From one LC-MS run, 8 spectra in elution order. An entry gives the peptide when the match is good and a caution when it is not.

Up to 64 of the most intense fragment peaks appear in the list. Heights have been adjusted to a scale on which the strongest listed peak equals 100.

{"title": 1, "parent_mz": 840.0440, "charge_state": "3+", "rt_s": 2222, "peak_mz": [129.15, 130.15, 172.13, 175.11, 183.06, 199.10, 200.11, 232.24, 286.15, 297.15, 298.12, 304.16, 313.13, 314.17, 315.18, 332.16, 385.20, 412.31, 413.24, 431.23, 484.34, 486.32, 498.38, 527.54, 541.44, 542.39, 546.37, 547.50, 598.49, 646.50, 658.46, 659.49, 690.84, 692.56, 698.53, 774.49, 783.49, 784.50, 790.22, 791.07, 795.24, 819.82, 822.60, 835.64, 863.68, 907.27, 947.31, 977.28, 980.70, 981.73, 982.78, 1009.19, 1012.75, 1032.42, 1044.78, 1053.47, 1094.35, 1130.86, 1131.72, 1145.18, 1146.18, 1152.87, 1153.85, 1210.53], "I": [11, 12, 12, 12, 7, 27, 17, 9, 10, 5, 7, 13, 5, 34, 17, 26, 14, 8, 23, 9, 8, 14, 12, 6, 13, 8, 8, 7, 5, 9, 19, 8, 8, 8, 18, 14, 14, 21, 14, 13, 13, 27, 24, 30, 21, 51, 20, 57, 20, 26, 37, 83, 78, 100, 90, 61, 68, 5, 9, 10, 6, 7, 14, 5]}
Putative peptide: EEFEKASM[+15.9949]DVENPDYSEEILK (prob. 0.90)
Mods: oxidation on M8
Monoisotopic mass: 2517.1105 Da
Bond coverage: 4 of 20
Taxon: Homo sapiens
Labelled peaks:
b17^2 1009.19
b14^2 819.82
b5^2 332.16
y1-NH3 or b2^2 130.15
y1-H2O 129.15
y4-H2O 484.34
y19^2 1130.86

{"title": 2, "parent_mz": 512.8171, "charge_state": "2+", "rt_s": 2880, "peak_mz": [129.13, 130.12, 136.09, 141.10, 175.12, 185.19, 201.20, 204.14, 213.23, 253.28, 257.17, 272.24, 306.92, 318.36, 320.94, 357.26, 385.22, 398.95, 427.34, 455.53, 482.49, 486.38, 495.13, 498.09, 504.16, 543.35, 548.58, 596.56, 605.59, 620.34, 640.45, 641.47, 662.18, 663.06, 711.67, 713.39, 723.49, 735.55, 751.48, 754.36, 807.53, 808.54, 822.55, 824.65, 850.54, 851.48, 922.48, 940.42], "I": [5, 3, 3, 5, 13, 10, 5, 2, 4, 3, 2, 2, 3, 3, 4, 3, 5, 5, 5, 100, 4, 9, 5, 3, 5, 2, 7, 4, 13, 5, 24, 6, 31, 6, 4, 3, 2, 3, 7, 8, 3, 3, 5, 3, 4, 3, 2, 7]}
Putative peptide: QAALKQLPR (prob. 0.99)
Mods: none
Monoisotopic mass: 1023.6189 Da
Bond coverage: 4 of 8
Taxon: Homo sapiens
Labelled peaks:
b6 640.45
y1 175.12
y6 754.36
y3 385.22
a8 822.55
b8 850.54
b3-H2O 253.28
b7-H2O 735.55
b8+i 851.48
y2 272.24

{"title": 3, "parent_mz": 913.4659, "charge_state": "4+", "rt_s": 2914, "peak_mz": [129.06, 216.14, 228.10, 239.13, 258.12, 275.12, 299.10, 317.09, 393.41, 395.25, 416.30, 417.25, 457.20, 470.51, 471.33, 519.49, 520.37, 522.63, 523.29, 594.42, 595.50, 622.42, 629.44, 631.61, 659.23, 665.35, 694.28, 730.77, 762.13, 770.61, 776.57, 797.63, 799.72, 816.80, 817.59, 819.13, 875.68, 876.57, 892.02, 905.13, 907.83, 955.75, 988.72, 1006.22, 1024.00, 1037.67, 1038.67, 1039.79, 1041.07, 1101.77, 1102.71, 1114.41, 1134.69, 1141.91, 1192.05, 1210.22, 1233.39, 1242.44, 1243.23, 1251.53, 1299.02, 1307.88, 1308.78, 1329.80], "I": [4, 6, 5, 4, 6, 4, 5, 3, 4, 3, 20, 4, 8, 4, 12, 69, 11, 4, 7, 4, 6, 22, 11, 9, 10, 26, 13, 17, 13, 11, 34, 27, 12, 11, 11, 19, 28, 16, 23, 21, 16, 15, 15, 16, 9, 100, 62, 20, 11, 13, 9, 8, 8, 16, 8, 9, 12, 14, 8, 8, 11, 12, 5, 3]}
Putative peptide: VQEGKDSAHLM[+15.9949]NGPISQTTSQTSSIPPLSQVPATK (prob. 0.90)
Mods: oxidation on M11
Monoisotopic mass: 3649.8258 Da
Bond coverage: 11 of 34
Taxon: Homo sapiens
Labelled peaks:
y10 1037.67
y10^2 519.49
y10+i 1038.67
b22^3 776.57
b15^2 797.63
b17^2 905.13
y4 416.30
b19^2 1006.22
b18^2 955.75
b25^2 1307.88
a6 629.44
b24^2 1251.53
y22^2 1134.69
y5^2 258.12
b2 228.10
y1-H2O 129.06
y4+i 417.25

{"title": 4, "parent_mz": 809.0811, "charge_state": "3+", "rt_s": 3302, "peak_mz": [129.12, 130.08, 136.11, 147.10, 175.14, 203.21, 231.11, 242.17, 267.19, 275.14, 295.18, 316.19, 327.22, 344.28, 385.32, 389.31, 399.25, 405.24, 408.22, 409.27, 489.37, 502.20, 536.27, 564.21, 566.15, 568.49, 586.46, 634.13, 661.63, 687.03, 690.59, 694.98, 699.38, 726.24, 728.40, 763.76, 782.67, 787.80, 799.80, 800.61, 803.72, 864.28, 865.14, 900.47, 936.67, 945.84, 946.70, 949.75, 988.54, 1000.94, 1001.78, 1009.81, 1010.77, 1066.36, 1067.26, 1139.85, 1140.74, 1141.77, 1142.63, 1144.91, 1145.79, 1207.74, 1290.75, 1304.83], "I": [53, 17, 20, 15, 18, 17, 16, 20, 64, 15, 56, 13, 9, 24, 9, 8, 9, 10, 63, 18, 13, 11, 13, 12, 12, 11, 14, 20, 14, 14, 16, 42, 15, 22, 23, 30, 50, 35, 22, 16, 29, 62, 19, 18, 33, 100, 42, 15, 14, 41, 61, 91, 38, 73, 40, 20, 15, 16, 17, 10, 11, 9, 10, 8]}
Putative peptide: M[+15.9949]FLQYYLNEQGDRVYTLKK (prob. 0.99)
Mods: oxidation on M1
Monoisotopic mass: 2424.2148 Da
Bond coverage: 11 of 18
Taxon: Homo sapiens
Labelled peaks:
y15^2 945.84
y16^2 1009.81
y17^2 1066.36
a2 267.19
b3 408.22
y14^2 864.28
b2 295.18
y1-H2O 129.12
y13^2 782.67
y12^2 726.24
y18^2 1139.85
immonium Y 136.11
b3+i 409.27
y2 275.14
b5 699.38
y1 147.10
b4 536.27
y4 489.37
y10 1207.74

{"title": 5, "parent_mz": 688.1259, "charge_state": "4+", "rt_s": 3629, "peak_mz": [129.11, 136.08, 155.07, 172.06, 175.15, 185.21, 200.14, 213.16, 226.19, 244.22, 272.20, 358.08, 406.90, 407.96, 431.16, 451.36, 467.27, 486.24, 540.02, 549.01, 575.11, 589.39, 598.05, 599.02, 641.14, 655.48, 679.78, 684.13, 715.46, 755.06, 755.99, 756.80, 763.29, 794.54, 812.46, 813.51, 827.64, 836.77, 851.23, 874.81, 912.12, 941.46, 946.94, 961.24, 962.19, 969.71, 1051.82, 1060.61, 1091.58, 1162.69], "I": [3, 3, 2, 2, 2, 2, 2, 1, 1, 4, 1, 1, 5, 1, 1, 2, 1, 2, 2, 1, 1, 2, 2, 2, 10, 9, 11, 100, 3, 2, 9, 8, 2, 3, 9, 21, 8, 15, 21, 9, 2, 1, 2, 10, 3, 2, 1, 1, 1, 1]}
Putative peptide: QALGDKIVRDIRPGAAFEPTYIYR (prob. 0.90)
Mods: none
Monoisotopic mass: 2748.4711 Da
Bond coverage: 8 of 23
Taxon: Homo sapiens
Labelled peaks:
y21^3 813.51
y22^3 851.23
b18-NH3^3 or b18-H2O^3 641.14
y23^3 874.81
y6 812.46
y19^3 755.99
y14^2 827.64
y6^2 406.90
immonium Y 136.08
y5 715.46
y6-H2O 794.54
b18^2 969.71
y1 175.15

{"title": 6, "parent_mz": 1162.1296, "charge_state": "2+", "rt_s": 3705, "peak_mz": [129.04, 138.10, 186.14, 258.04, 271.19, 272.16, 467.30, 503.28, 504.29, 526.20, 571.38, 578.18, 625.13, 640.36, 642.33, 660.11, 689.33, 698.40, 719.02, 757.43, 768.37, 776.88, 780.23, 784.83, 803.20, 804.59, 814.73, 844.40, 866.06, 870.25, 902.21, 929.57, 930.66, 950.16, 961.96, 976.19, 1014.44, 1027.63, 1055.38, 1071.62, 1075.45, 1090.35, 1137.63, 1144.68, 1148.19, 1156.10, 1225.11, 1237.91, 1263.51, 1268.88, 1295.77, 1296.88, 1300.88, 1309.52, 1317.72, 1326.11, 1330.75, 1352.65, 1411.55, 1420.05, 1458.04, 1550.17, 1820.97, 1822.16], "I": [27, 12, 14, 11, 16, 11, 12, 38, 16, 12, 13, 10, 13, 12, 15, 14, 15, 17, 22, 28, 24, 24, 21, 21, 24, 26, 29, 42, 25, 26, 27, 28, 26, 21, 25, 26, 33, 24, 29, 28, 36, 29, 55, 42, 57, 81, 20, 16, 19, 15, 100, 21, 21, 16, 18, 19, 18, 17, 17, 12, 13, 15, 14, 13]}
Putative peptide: SSVKTPESIVPIAPELQPSTSR (prob. 0.90)
Mods: none
Monoisotopic mass: 2322.2431 Da
Bond coverage: 4 of 21
Taxon: Homo sapiens
Labelled peaks:
y12 1295.77
b5 503.28
y20^2 or b21^2 1075.45
y9 1014.44
b9 929.57
y17-H2O^2 902.21
y12+i 1296.88
b5+i 504.29
b13 1309.52
y17 1820.97
y17+i 1822.16

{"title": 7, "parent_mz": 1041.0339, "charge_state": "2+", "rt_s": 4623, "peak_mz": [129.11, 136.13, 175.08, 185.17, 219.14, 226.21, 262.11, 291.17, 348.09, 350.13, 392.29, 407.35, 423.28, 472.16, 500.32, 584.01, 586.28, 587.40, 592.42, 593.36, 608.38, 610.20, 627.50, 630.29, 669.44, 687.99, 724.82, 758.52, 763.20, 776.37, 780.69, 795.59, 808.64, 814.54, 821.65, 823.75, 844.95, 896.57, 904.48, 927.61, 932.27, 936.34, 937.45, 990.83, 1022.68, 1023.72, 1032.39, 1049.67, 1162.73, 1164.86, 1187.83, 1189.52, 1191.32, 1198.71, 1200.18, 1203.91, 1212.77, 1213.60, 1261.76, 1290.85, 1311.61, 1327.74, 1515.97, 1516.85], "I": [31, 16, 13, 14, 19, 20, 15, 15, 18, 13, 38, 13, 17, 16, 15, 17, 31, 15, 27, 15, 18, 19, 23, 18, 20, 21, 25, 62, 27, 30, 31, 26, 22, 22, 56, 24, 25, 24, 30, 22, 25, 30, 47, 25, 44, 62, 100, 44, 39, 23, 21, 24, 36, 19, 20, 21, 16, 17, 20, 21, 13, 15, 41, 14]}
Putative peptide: AFMESPKQILDSAASLTGSK (prob. 0.99)
Mods: none
Monoisotopic mass: 2080.0511 Da
Bond coverage: 10 of 19
Taxon: Homo sapiens
Labelled peaks:
precursor-H2O^2 1032.39
y15^2 758.52
y9 821.65
y11 1049.67
y15 1515.97
y12 1162.73
y4 392.29
y1-H2O 129.11
y6 592.42
y18^2 932.27
y13 1290.85
b2 219.14
y3 291.17
y15+i 1516.85
b3 350.13

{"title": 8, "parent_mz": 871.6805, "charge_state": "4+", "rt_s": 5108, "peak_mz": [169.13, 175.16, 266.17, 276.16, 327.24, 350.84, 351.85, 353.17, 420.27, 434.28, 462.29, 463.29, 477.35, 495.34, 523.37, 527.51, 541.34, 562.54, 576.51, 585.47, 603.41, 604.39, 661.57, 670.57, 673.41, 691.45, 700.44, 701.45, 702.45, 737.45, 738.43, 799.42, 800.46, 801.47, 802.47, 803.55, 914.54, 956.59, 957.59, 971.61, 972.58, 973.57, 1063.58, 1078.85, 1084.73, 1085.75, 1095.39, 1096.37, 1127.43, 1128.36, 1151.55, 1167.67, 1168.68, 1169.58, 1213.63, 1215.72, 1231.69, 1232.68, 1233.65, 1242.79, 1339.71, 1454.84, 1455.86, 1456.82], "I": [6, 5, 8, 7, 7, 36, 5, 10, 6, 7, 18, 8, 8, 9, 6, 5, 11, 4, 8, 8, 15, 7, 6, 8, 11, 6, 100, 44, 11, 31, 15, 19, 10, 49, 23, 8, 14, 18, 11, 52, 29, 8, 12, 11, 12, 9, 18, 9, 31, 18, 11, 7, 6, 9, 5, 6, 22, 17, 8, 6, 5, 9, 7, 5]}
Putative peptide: GAM[+15.9949]PPAPVPAGTPAPPGPATMM[+15.9949]PDGTLGLTPPTTER (prob. 0.45); alternatively GAM[+15.9949]PPAPVPAGTPAPPGPATM[+15.9949]MPDGTLGLTPPTTER (prob. 0.45)
The site of the modification is ambiguous.
Taxon: Homo sapiens
Labelled peaks (best match):
y6 700.44
y9 971.61
y7 801.47
y6+i 701.45
y6^2 350.84
b8 737.45
y22^2 1127.43
y9+i 972.58
y7+i 802.47
b14 1231.69
b14+i 1232.68
y5 603.41
b8+i 738.43
y8 914.54
y10 1084.73
b12 1063.58
b6 541.34
y21^2 1078.85
y14 1454.84
y10+i 1085.75
y14+i 1455.86
b3 276.16
y5+i 604.39
y11-H2O 1167.67
b6-H2O 523.37
y12 1242.79
b14-H2O 1213.63
y1 175.16
y13-H2O 1339.71

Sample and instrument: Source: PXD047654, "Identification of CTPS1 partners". The sample is from Homo sapiens. Sample details: strain: HEK293T; material: cells; extract: GFP-Trap immunoprecipitate, on-bead tryptic digest. Proteolysis: trypsin. These are HCD spectra acquired on Orbitrap Fusion. Fragment tolerance: 0.5 m/z.